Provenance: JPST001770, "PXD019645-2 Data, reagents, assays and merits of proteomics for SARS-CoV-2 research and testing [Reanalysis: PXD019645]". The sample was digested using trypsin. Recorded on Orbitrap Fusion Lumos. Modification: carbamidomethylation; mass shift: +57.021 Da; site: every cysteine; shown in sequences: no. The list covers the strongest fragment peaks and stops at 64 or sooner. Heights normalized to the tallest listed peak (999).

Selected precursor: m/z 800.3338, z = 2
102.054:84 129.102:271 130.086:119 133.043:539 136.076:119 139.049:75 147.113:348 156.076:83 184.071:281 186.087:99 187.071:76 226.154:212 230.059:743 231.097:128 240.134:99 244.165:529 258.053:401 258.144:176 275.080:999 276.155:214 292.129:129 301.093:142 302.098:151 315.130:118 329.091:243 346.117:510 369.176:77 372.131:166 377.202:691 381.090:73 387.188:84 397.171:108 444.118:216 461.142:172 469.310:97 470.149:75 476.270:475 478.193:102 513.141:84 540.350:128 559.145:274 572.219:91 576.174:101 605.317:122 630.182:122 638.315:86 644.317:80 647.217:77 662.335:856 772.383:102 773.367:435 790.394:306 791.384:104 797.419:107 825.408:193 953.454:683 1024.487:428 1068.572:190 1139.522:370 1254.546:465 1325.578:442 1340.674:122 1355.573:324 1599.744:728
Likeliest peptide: CNADDAYQGEVTEK
Match probability: 99%
Modified residues: only the fixed ones
Molecular formula: C64H98N18O28S
Calculated mass: 1598.6519 Da
Matched intensity: 69%
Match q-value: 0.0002
Precursor neutral mass: 1598.653 Da
Order not fixed by the main ion series: C1-N2
What each peak is: y1 (147.11); y2 (276.16); y3 (377.20); y4 (476.27); y5 (605.32); y6 (662.34); y7 (790.39); y8 (953.45); y9 (1024.49); y10 (1139.52); y11 (1254.55); y12 (1325.58); b2 (275.08); b3 (346.12); b4 (461.14); b5 (576.17); y1-H2O (129.10); y1-NH3 (130.09); y2-H2O (258.14); y6-H2O (644.32); y7-H2O (772.38); y7-NH3 (773.37); y7-NH3^2 (387.19); b2-NH3 (258.05); b3-NH3 (329.09); b4-NH3 (444.12); b5-NH3 (559.15); b6-NH3 (630.18); a1 (133.04); internal NA (186.09); internal AD (187.07); internal TE (231.10); internal YQ (292.13); internal ADD (302.10); internal QGE (315.13); internal DAYQ (478.19); imm E (102.05); imm Y (136.08)